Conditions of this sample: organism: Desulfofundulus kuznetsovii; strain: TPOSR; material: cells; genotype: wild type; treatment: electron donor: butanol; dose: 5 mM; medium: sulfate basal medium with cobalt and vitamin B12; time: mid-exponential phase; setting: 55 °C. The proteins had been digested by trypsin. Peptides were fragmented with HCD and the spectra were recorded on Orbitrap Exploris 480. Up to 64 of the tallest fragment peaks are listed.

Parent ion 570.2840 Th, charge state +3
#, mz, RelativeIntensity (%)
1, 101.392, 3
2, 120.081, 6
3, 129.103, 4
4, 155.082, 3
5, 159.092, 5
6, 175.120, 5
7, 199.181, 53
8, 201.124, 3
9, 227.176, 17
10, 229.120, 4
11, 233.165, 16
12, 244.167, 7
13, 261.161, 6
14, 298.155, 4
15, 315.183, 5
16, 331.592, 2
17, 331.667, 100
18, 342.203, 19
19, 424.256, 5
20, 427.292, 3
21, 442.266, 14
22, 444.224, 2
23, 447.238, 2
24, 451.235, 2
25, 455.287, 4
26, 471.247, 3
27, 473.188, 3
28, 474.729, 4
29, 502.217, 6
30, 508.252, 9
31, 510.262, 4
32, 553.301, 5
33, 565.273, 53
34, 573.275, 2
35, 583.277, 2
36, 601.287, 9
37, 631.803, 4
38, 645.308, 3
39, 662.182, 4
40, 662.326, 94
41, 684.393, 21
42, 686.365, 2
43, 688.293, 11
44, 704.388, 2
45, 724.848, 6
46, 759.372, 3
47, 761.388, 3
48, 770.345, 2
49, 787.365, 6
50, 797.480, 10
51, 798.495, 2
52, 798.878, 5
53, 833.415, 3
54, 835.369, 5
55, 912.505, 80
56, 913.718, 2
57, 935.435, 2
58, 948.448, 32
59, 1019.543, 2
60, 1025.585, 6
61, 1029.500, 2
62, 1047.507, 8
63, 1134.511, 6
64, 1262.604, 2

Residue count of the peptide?
It contains 14 residues.

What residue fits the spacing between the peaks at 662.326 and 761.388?
Observed 99.062, residue mass 99.068, matched to valine (V).

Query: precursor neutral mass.
1707.830 Da, from (m/z − 1.00728) × 3.

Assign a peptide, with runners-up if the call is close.
IFWKEEDVPGGFER (confidence 0.99)

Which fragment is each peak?
imm(F) at 120.081; internal PG at 155.082; imm(W) at 159.092; y1 at 175.120; a2 at 233.165; b2 at 261.161; internal WK at 315.183; y6^2 at 331.667; internal WKE at 444.224; b3 at 447.238; y3 at 451.235; internal EEDV at 473.188; b7^2 at 474.729; internal KEED at 502.217; y4 at 508.252; y5 at 565.273; b10^2 at 601.287; y11^2 at 631.803; y6-NH3 at 645.308; y6 at 662.326; b5-H2O at 686.365; b5 at 704.388; y12^2 at 724.848; y7 at 761.388; b6 at 833.415; b7 at 948.448; b8-H2O at 1029.500; b8 at 1047.507; y10 at 1134.511; y11 at 1262.604

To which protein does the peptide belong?
Dissimilatory sulfite reductase alpha subunit (SAMN02745219_00872, A0A1M6D9M2, Desulfofundulus thermosubterraneus), residues 447 to 460.

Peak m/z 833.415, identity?
m/z 833.415, ion b6, the first 6 residues (IFWKEE), charge 1+.

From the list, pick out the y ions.
y1, y3, y4, y5, y6, y7, y10, y11 and y12.

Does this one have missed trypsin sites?
Yes: after K4 (1 in all).